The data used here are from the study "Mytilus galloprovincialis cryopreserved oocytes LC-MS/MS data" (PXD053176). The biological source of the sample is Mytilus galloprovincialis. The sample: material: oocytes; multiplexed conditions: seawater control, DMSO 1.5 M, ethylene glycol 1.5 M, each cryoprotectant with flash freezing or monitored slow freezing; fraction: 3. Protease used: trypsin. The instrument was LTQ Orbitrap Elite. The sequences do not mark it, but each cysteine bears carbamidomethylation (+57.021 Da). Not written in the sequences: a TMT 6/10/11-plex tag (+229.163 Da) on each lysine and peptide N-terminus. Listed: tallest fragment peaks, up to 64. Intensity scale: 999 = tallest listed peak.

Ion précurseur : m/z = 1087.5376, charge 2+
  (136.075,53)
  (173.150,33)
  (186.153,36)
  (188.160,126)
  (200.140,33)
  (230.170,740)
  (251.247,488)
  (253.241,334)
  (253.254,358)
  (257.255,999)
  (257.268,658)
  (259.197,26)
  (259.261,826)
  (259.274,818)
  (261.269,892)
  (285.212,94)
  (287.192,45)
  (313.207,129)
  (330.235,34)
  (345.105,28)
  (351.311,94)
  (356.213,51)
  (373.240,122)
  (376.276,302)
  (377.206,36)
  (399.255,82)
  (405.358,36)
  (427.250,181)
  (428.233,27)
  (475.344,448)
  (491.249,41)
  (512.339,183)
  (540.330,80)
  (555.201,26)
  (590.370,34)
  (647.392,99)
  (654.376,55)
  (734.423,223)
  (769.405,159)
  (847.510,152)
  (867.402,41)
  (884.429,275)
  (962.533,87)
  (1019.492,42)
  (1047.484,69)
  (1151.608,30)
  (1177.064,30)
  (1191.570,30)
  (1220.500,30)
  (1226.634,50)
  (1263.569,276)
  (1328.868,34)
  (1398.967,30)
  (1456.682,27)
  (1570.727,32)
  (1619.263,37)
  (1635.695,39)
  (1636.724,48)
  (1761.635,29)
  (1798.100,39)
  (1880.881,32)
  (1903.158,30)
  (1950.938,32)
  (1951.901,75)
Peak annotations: Imm-Y (136.08) | whole tag (230.17) | y1 (376.28) | b1 (377.21) | b2-CH4SO (427.25) | y2 (475.34) | b2 (491.25) | b3-CH4SO (540.33) | y3 (590.37) | y4 (647.39) | b4-CH4SO (654.38) | y5 (734.42) | b5-CH4SO (769.41) | y6 (847.51) | b6-CH4SO (884.43) | y7 (962.53) | b9-CH4SO (1263.57)
Sequences that fit:
  M(+15.99)NINDDYTDISGDVK (0.90)
Molecular formula: C86[13C]8H150N20[15N]2O34S | Theoretical neutral mass: 2173.0615 Da | Mass error: -0.4 ppm | Backbone bonds with an ion: 9 of 14 | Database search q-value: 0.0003 | From protein: VWFD domain-containing protein (MGAL_10B075027, A0A8B6DL53) | Residues: 30-44 | Residues the ladder does not order: I3-T8